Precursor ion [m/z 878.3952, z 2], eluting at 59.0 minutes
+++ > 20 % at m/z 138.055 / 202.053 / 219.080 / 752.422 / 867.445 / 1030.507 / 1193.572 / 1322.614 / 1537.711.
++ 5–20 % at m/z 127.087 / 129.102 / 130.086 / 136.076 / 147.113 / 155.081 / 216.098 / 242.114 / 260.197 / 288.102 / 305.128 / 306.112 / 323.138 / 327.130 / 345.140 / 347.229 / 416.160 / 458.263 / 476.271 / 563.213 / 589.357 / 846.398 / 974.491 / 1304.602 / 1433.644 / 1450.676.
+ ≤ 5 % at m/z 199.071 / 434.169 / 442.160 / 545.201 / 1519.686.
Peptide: AM(ox)SQEYYDYLESLK
ID confidence: very strong, 99%
Alternative assignments: nothing close
PTMs: oxidation on M2
Chemical formula: C78H114N16O28S
Precursor mass error: +2.8 ppm
Explained intensity: 75%
Bonds covered: 12 of 13
Precursor neutral mass: 1754.776 Da
Order not shown by the fragments: A1-M2
Fragment ions: 129.102 [y1-H2O], 130.086 [y1-NH3], 136.076 [imm Y], 147.113 [y1], 155.081 [b2-CH4SO], 216.098 [internal-SQ], 219.080 [b2], 242.114 [b3-CH4SO], 260.197 [y2], 288.102 [b3-H2O], 306.112 [b3], 327.130 [internal-SQE-H2O], 345.140 [internal-SQE], 347.229 [y3], 416.160 [b4-H2O], 434.169 [b4], 442.160 [internal-YYD], 458.263 [y4-H2O], 476.271 [y4], 545.201 [b5-H2O], 563.213 [b5], 589.357 [y5], 752.422 [y6], 846.398 [precursor-CH4SO 2+], 867.445 [y7], 1030.507 [y8], 1193.572 [y9], 1304.602 [y10-H2O], 1322.614 [y10], 1433.644 [y11-NH3], 1450.676 [y11], 1519.686 [y12-H2O], 1537.711 [y12]

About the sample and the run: The sample was prepared from Maribacter sp. MAR_2009_72. The sample: strain: MAR_2009_72 (DSM 29384); material: cells; medium: HaHa_100V with 0.3 g/L casamino acids; treatment: galactose; dose: 2 g/L; time: harvest at OD600 0.25. For digestion, trypsin was used. Measured on Q Exactive HF (HCD).